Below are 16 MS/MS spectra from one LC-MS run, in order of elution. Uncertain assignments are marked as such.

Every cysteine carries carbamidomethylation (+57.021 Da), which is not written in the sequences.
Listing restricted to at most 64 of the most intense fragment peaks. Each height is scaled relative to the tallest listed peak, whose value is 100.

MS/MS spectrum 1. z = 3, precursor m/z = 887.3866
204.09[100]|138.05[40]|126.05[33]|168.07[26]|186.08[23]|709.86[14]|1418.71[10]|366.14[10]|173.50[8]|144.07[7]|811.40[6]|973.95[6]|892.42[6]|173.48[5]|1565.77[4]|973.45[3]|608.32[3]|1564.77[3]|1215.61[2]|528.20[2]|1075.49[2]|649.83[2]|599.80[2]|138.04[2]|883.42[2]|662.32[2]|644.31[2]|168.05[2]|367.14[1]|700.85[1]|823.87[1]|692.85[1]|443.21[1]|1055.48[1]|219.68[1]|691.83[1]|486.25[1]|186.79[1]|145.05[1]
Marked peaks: none made
Candidates, best first: unassigned
Neutral mass: 2659.138 Da

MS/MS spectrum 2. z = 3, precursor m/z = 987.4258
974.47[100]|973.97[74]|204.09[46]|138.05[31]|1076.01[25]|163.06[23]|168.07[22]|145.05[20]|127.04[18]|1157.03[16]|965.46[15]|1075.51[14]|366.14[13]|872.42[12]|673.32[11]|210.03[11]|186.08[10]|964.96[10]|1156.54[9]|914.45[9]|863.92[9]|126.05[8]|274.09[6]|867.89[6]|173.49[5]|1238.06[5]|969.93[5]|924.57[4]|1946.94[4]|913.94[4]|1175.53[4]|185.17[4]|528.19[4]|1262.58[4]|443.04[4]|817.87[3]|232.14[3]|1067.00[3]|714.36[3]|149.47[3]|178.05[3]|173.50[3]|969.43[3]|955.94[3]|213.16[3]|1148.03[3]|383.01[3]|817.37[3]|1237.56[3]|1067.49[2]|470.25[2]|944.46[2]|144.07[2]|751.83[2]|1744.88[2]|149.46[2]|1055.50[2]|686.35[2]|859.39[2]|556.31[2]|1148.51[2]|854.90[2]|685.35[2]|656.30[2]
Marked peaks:
138.05: HexNAc fragment oxonium
144.07: HexNAc fragment oxonium
168.07: HexNAc-2H2O oxonium
185.17: a2
186.08: HexNAc-H2O oxonium
204.09: HexNAc oxonium
213.16: b2
232.14: y2
366.14: HexHexNAc oxonium
470.25: y4
528.19: Hex2HexNAc oxonium
556.31: b5
685.35: b6
872.42: Y0^2+
973.97: Y1^2+
974.47: Y1^2+ M+1
1075.51: Y2^2+
1076.01: Y2^2+ M+1
1156.54: Y3^2+
1157.03: Y3^2+ M+1
1237.56: Y4^2+
1238.06: Y4^2+ M+1
1946.94: Y1
Candidates, best first: {"VLTNQESPYQN[+1216.4229]HTGR": "90%"}
Modified residues: an N-glycan of composition HexNAc2Hex5 on N11
Backbone bonds with an ion: 5 of 14
Organism: Mus musculus
Neutral mass: 2959.256 Da

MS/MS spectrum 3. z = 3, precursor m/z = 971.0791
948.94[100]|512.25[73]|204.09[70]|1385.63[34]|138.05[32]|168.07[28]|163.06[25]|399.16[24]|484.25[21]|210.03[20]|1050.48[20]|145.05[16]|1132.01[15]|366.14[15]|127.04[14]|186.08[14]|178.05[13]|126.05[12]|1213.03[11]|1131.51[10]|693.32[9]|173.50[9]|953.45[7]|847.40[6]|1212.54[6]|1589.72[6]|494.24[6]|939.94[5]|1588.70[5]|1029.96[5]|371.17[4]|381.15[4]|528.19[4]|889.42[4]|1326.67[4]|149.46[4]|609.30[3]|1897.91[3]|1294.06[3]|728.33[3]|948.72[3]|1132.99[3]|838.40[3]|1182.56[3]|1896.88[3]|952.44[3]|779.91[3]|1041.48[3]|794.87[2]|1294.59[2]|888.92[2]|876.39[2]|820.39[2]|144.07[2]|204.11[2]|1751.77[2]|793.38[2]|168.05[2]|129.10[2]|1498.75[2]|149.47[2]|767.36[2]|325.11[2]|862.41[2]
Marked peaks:
138.05: HexNAc fragment oxonium
144.07: HexNAc fragment oxonium
168.07: HexNAc-2H2O oxonium
186.08: HexNAc-H2O oxonium
204.09: HexNAc oxonium
366.14: HexHexNAc oxonium
371.17: a4
381.15: b4-H2O
399.16: b4
484.25: a5
494.24: b5-H2O
512.25: b5
528.19: Hex2HexNAc oxonium
609.30: b6
793.38: b8
847.40: Y0^2+
862.41: b9-H2O
948.94: Y1^2+
1050.48: Y2^2+
1131.51: Y3^2+
1132.01: Y3^2+ M+1
1182.56: y11
1212.54: Y4^2+
1213.03: Y4^2+ M+1
1896.88: Y1
Candidates, best first: {"SSSHLPPSSYFN[+1216.4229]ASGR with an M+1 precursor": "90%"}
Modified residues: an N-glycan of composition HexNAc2Hex5 on N12
Backbone bonds with an ion: 4 of 15
Neutral mass: 2910.215 Da (M+1 peak)

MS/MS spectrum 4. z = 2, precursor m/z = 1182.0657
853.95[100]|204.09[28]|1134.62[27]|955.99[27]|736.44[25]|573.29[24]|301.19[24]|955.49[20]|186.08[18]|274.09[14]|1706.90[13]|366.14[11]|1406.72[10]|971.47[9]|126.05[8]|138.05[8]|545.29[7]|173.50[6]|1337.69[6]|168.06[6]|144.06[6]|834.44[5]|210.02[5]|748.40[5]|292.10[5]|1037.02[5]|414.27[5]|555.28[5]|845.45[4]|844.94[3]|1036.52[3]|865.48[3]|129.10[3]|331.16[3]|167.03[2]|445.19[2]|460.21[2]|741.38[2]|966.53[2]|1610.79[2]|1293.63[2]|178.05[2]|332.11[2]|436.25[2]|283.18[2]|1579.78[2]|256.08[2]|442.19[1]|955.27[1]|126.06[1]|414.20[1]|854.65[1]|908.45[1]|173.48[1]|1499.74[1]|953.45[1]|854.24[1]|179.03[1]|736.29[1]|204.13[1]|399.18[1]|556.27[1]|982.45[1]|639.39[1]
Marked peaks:
129.10: y1-H2O
138.05: HexNAc fragment oxonium
144.06: HexNAc fragment oxonium
168.06: HexNAc-2H2O oxonium
186.08: HexNAc-H2O oxonium
204.09: HexNAc oxonium
204.13: y2
274.09: NeuAc-H2O oxonium
283.18: y3-H2O
292.10: NeuAc oxonium
301.19: y3
331.16: b3
332.11: internal SDE
366.14: HexHexNAc oxonium
414.27: y4
436.25: internal PPQL
442.19: b4-H2O
445.19: internal SDEI
460.21: b4
545.29: a5
555.28: b5-H2O
573.29: b5
639.39: y6
736.44: y7
741.38: b7
853.95: Y0^2+
865.48: y8
953.45: b9-H2O
955.49: Y1^2+
955.99: Y1^2+ M+1
966.53: y9
971.47: b9
1134.62: y11
1293.63: b12
1406.72: b13
1706.90: Y0
Candidates, best first: {"KSDEIPATEPPQLPGK and O-linked sugar of composition HexNAc1Hex1NeuAc1 (+656.228 Da), position not fixed by the fragments": "90%"}
Neutral mass: 2362.117 Da

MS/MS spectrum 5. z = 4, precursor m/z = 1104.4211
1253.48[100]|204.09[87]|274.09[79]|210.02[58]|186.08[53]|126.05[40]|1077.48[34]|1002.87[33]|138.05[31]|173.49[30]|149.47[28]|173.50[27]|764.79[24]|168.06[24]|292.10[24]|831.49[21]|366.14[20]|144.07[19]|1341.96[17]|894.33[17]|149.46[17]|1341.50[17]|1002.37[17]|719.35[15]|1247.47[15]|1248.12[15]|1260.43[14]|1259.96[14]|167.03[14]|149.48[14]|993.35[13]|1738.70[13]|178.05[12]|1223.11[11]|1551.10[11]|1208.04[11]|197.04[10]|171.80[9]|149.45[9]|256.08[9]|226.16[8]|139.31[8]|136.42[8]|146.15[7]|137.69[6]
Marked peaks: none made
Candidates, best first: unassigned
Neutral mass: 4413.655 Da

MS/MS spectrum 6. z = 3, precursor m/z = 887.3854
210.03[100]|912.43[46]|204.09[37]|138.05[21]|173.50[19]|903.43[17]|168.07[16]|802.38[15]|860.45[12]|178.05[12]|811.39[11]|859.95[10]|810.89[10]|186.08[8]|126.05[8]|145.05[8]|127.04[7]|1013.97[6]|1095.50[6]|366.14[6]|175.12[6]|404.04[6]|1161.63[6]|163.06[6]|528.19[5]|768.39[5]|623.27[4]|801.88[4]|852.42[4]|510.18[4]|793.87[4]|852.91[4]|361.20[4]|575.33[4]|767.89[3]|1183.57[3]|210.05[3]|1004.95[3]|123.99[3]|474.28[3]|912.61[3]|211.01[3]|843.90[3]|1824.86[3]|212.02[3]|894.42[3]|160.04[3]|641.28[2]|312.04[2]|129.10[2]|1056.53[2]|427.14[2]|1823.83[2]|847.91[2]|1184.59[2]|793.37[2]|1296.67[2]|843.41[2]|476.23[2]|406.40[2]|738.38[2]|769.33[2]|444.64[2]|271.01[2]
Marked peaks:
138.05: HexNAc fragment oxonium
168.07: HexNAc-2H2O oxonium
175.12: y1
186.08: HexNAc-H2O oxonium
204.09: HexNAc oxonium
361.20: y2
366.14: HexHexNAc oxonium
427.14: b3
474.28: y3
510.18: b4-H2O
528.19: Hex2HexNAc oxonium
575.33: y4
623.27: b5-H2O
641.28: b5
769.33: b6
810.89: Y0^2+
811.39: Y0^2+ M+1
852.42: y6
912.43: Y1^2+
1013.97: Y2^2+
1823.83: Y1
Candidates, best first: {"ECHTIQNYTLWR plus an N-glycan near 1038 Da; its composition is open, taking the precursor as the M+1 isotope peak": "90%"}
Neutral mass: 2659.134 Da

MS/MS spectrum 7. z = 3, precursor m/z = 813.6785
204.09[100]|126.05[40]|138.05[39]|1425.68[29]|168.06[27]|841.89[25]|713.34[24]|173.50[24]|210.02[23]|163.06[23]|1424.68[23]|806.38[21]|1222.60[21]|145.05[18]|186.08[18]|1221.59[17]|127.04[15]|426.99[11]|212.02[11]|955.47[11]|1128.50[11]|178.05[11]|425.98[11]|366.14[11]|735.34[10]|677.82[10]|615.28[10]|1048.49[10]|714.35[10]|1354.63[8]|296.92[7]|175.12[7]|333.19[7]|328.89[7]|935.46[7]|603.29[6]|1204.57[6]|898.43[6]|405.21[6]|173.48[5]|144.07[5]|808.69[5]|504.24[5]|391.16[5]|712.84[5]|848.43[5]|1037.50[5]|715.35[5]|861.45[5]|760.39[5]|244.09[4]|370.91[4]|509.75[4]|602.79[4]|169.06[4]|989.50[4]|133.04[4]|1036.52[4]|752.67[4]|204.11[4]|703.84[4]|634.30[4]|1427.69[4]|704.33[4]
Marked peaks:
133.04: immonium C(cam)
138.05: HexNAc fragment oxonium
144.07: HexNAc fragment oxonium
168.06: HexNAc-2H2O oxonium
169.06: b2-NH3
186.08: HexNAc-H2O oxonium
204.09: HexNAc oxonium
333.19: y2
366.14: HexHexNAc oxonium
509.75: y8-H2O^2+
712.84: Y1^2+
713.34: Y1^2+ M+1
735.34: y5
848.43: y6
935.46: y7
1036.52: y8
1221.59: Y0
1222.60: Y0 M+1
1424.68: Y1
1425.68: Y1 M+1
Candidates, best first: {"AN[+1216.4229]TSICLEWK with an M+1 precursor": "90%"}
Modified residues: an N-glycan of composition HexNAc2Hex5 on N2
Backbone bonds with an ion: 5 of 9
Neutral mass: 2438.014 Da (M+1 peak)

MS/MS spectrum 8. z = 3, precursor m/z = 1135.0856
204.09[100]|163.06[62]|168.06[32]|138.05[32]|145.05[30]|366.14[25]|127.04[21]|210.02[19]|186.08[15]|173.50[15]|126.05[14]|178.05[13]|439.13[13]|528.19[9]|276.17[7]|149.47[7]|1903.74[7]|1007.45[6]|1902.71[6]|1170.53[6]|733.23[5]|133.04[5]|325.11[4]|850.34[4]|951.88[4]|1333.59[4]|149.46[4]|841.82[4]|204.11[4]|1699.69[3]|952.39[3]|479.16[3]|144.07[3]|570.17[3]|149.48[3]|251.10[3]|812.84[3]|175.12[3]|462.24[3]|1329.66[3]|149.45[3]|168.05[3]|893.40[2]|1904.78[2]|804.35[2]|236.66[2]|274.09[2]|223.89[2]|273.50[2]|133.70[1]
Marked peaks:
133.04: immonium C(cam)
138.05: HexNAc fragment oxonium
144.07: HexNAc fragment oxonium
168.06: HexNAc-2H2O oxonium
175.12: y1
186.08: HexNAc-H2O oxonium
204.09: HexNAc oxonium
251.10: a2
276.17: y2
366.14: HexHexNAc oxonium
439.13: b3
462.24: y3
528.19: Hex2HexNAc oxonium
570.17: b4
733.23: b5
850.34: Y0^2+
951.88: Y1^2+
Candidates, best first: {"DYCMYYNNN[+1702.5813]WTR with an M+1 precursor": "90%"}
Modified residues: an N-glycan of composition HexNAc2Hex8 on N9
Backbone bonds with an ion: 6 of 11
Organism: Mus musculus
Neutral mass: 3402.235 Da (M+1 peak)

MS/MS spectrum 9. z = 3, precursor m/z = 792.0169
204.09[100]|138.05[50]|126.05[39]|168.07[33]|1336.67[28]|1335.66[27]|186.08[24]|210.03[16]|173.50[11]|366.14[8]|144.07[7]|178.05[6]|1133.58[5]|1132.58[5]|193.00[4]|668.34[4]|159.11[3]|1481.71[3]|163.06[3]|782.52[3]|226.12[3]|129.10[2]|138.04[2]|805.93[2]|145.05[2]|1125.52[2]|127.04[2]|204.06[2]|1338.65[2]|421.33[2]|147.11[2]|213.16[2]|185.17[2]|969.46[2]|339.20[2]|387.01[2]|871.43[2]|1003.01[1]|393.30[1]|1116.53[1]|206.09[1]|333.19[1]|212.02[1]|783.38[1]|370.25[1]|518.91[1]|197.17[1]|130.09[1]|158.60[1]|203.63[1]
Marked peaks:
129.10: y1-H2O
130.09: y1-NH3
138.05: HexNAc fragment oxonium
144.07: HexNAc fragment oxonium
147.11: y1
168.07: HexNAc-2H2O oxonium
185.17: a2
186.08: HexNAc-H2O oxonium
204.09: HexNAc oxonium
213.16: b2
333.19: y2
366.14: HexHexNAc oxonium
668.34: Y1^2+
783.38: b7-NH3
969.46: b8-NH3
1132.58: Y0
1133.58: Y0 M+1
1335.66: Y1
1336.67: Y1 M+1
1481.71: Y1+Fuc
Candidates, best first: {"VIN[+1241.4545]DTWAWK": "90%"}
Modified residues: an N-glycan of composition HexNAc3Hex3Fuc1 on N3
Backbone bonds with an ion: 3 of 8
Organism: Mus musculus
Neutral mass: 2373.029 Da

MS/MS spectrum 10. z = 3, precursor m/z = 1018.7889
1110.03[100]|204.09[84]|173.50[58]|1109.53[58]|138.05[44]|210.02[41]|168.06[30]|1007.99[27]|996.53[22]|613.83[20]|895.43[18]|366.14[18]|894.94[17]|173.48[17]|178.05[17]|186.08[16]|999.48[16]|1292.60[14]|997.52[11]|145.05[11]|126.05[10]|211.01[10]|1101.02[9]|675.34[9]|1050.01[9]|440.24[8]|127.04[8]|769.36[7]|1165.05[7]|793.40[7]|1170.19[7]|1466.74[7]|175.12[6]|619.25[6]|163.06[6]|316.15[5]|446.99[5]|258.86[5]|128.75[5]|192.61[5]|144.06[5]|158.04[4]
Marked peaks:
138.05: HexNAc fragment oxonium
144.06: HexNAc fragment oxonium
168.06: HexNAc-2H2O oxonium
175.12: y1
186.08: HexNAc-H2O oxonium
204.09: HexNAc oxonium
316.15: b3
366.14: HexHexNAc oxonium
440.24: y3
769.36: b8
793.40: y14^2+
996.53: y8
1007.99: Y0^2+
1109.53: Y1^2+
1110.03: Y1^2+ M+1
Candidates, best first: {"SDLNPANGSYPFQALHQR, glycosylated (about 1038 Da of glycan, composition uncertain), taking the precursor as the M+1 isotope peak": "90%"}
Neutral mass: 3053.345 Da

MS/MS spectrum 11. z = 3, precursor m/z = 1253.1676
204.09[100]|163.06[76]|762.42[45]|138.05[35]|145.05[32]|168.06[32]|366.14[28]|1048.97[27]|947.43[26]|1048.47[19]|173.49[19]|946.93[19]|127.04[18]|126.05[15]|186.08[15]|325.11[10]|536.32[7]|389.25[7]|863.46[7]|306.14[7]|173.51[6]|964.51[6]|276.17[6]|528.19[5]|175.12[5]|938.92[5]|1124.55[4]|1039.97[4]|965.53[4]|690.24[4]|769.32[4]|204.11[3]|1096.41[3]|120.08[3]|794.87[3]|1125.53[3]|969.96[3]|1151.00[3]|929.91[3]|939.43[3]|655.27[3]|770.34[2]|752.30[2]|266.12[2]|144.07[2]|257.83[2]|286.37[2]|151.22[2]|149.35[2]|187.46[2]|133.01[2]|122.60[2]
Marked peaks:
120.08: immonium F
138.05: HexNAc fragment oxonium
144.07: HexNAc fragment oxonium
168.06: HexNAc-2H2O oxonium
175.12: y1
186.08: HexNAc-H2O oxonium
204.09: HexNAc oxonium
276.17: y2
306.14: b3
366.14: HexHexNAc oxonium
389.25: y3
528.19: Hex2HexNAc oxonium
536.32: y4
655.27: b6
762.42: y6
769.32: b7
863.46: y7
946.93: Y0^2+
947.43: Y0^2+ M+1
964.51: y8
1048.47: Y1^2+
1048.97: Y1^2+ M+1
1124.55: y9
Candidates, best first: {"TGFYGEN[+1864.6342]CTTPEFLTR": "90%"}
Modified residues: an N-glycan of composition HexNAc2Hex9 on N7
Backbone bonds with an ion: 10 of 15
Organism: Mus musculus
Neutral mass: 3756.481 Da

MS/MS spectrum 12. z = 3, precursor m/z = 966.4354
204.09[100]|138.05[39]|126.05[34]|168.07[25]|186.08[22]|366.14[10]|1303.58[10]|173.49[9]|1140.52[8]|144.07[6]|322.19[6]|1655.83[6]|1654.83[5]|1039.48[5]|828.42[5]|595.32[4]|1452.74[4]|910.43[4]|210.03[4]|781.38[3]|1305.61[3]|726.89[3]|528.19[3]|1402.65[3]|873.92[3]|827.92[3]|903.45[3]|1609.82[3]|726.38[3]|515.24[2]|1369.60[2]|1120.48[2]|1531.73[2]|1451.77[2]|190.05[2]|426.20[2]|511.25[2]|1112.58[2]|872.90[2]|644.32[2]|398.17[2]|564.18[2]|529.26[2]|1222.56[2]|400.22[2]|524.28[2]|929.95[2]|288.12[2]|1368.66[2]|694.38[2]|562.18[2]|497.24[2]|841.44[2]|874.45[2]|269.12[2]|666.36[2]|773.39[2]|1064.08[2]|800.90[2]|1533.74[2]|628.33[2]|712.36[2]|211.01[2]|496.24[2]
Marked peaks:
138.05: HexNAc fragment oxonium
144.07: HexNAc fragment oxonium
168.07: HexNAc-2H2O oxonium
186.08: HexNAc-H2O oxonium
204.09: HexNAc oxonium
269.12: internal GPN
366.14: HexHexNAc oxonium
496.24: y4
528.19: Hex2HexNAc oxonium
595.32: y5
694.38: y6
726.38: Y0^2+
827.92: Y1^2+
828.42: Y1^2+ M+1
841.44: y7
1112.58: y10
1451.77: Y0
1654.83: Y1
1655.83: Y1 M+1
Candidates, best first: {"AGPNGTLFVVDAYK plus an N-glycan near 1445 Da; its composition is open, taking the precursor as the M+1 isotope peak": "90%"}
Neutral mass: 2896.284 Da

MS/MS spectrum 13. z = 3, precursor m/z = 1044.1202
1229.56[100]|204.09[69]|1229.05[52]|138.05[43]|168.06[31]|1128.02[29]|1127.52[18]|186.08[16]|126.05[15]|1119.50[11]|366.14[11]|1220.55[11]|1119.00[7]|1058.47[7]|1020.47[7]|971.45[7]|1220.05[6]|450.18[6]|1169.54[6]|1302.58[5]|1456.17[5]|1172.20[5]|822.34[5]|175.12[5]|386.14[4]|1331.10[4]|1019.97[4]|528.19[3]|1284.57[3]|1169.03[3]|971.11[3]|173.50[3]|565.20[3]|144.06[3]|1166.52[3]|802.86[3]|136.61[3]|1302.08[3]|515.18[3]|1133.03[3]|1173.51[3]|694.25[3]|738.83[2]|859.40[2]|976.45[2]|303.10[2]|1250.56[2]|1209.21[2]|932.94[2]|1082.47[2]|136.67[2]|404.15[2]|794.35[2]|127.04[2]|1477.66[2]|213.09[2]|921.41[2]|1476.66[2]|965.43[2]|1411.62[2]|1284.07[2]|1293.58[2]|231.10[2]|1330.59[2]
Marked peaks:
138.05: HexNAc fragment oxonium
144.06: HexNAc fragment oxonium
168.06: HexNAc-2H2O oxonium
175.12: y1
186.08: HexNAc-H2O oxonium
204.09: HexNAc oxonium
366.14: HexHexNAc oxonium
450.18: y3
528.19: Hex2HexNAc oxonium
565.20: y4
694.25: y5
738.83: y12^2+
794.35: y13-NH3^2+
802.86: y13^2+
822.34: y6
859.40: y14^2+
921.41: y7
932.94: y15^2+
965.43: b9-NH3
976.45: y16^2+
1019.97: y17^2+
1020.47: y17^2+ M+1
1058.47: y8
1127.52: Y0^2+
1128.02: Y0^2+ M+1
1173.51: y9
1229.05: Y1^2+
1229.56: Y1^2+ M+1
1302.08: Y1+Fuc^2+
1302.58: Y1+Fuc^2+ M+1
1330.59: Y2^2+
1331.10: Y2^2+ M+1
1411.62: Y3^2+
1476.66: y12
1477.66: y12 M+1
Candidates, best first: {"TN[+876.3223]SSFIQGFVDHVKEDCDR": "90%"}
Modified residues: an N-glycan of composition HexNAc2Hex2Fuc1 on N2
Backbone bonds with an ion: 14 of 18
Organism: Mus musculus
Neutral mass: 3129.339 Da

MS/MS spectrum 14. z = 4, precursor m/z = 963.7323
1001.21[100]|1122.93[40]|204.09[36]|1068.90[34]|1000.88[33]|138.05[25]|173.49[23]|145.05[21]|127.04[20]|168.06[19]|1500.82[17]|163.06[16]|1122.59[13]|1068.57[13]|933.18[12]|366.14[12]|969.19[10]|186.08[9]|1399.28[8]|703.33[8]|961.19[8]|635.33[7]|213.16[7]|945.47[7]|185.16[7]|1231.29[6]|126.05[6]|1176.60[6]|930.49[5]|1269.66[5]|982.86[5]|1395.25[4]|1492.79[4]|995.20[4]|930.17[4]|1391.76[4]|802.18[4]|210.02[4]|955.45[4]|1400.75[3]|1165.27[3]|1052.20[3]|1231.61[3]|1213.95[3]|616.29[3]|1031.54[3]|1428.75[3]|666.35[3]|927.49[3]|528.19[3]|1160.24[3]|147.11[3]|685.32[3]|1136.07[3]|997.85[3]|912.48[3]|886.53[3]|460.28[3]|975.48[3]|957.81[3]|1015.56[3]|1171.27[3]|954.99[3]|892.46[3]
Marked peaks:
138.05: HexNAc fragment oxonium
147.11: y1
168.06: HexNAc-2H2O oxonium
185.16: a2
186.08: HexNAc-H2O oxonium
204.09: HexNAc oxonium
213.16: b2
366.14: HexHexNAc oxonium
460.28: y4
528.19: Hex2HexNAc oxonium
886.53: y8
933.18: Y0^3+
1000.88: Y1^3+
1001.21: Y1^3+ M+1
1015.56: y9
1068.57: b18-H2O^2+
1122.59: Y3^3+
1122.93: Y3^3+ M+1
1176.60: Y4^3+
1399.28: Y0^2+
1428.75: y13-NH3
1500.82: Y1^2+
Candidates, best first: {"LVLYLEHNLEKN[+1054.3700]STKEEILAALEK": "90%"}
Modified residues: an N-glycan of composition HexNAc2Hex4 on N12
Backbone bonds with an ion: 5 of 23
Organism: Mus musculus
Neutral mass: 3850.900 Da

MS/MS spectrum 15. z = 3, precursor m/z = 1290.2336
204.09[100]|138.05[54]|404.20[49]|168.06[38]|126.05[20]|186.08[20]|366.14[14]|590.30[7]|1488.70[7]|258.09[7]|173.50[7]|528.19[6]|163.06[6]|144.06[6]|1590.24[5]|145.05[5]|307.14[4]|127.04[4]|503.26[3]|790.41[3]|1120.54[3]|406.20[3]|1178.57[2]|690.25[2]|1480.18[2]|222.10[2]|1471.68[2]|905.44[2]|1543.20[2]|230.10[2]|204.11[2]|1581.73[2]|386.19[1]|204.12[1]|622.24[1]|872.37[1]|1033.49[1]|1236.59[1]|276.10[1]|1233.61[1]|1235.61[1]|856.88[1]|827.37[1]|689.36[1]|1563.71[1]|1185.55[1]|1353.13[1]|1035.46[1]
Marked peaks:
138.05: HexNAc fragment oxonium
144.06: HexNAc fragment oxonium
168.06: HexNAc-2H2O oxonium
186.08: HexNAc-H2O oxonium
204.09: HexNAc oxonium
230.10: internal PC-CO
258.09: internal PC
307.14: y2
366.14: HexHexNAc oxonium
386.19: y3-H2O
404.20: y3
503.26: y4
528.19: Hex2HexNAc oxonium
590.30: y5
622.24: b6
689.36: y6
790.41: y7
872.37: b17^2+
905.44: y8
1033.49: y9
1035.46: b9
1120.54: y10
1233.61: y11
1488.70: Y0^2+
1590.24: Y1^2+
Candidates, best first: {"N[+892.3172]GTSFDIHYGSGSLSGYLSQDTVSVPCK": "90%"}
Modified residues: an N-glycan of composition HexNAc2Hex3 on N1
Backbone bonds with an ion: 12 of 27
Neutral mass: 3867.679 Da

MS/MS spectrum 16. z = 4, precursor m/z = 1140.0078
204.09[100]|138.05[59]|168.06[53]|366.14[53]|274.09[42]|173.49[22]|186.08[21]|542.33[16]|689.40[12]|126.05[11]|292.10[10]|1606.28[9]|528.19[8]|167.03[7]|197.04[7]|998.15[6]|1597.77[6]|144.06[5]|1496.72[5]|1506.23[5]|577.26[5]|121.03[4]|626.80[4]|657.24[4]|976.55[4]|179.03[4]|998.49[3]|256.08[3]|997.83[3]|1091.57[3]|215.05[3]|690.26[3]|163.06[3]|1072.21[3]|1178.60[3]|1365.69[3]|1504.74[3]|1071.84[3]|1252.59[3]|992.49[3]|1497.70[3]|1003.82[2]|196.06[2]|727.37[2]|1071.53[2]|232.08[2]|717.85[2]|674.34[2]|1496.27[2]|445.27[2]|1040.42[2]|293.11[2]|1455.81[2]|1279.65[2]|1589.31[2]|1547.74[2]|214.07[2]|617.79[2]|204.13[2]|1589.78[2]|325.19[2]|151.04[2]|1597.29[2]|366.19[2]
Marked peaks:
138.05: HexNAc fragment oxonium
144.06: HexNAc fragment oxonium
168.06: HexNAc-2H2O oxonium
186.08: HexNAc-H2O oxonium
204.09: HexNAc oxonium
274.09: NeuAc-H2O oxonium
292.10: NeuAc oxonium
325.19: internal PGAV
366.14: HexHexNAc oxonium
445.27: y5
528.19: Hex2HexNAc oxonium
542.33: y6
577.26: b10^2+
617.79: b11-H2O^2+
626.80: b11^2+
657.24: HexHexNAcNeuAc oxonium
674.34: b12-H2O^2+
689.40: y7
717.85: b13-H2O^2+
976.55: y10
1040.42: b9
1091.57: y11
1178.60: y12
1252.59: b11
1279.65: y13
1365.69: b12
1504.74: Y0^2+
1597.77: b14-H2O
1606.28: Y1^2+
Candidates, best first: {"EASHYSIHDIVLSYN[+1548.5448]TSDSTVFPGAVAK": "90%"}
Modified residues: an N-glycan of composition HexNAc3Hex4NeuAc1 on N15
Backbone bonds with an ion: 11 of 27
Organism: Mus musculus
Neutral mass: 4556.002 Da

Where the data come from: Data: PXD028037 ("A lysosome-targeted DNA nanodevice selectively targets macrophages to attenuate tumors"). In terms of species, the sample is from Mus musculus. The study asks why tumor-associated macrophages cross-present antigens poorly, linking this to hyperactive lysosomal cysteine protease activity, and tests a lysosome-targeted DNA nanodevice (E64-DNA) that inhibits these proteases in mouse tumor models. Proteomics compared whole-cell lysates of M1 and M2 bone marrow-derived macrophages and sorted M1-like and M2-like tumor-associated macrophages. The protein sample was treated with trypsin for digestion. Setup: Orbitrap Fusion Lumos, HCD.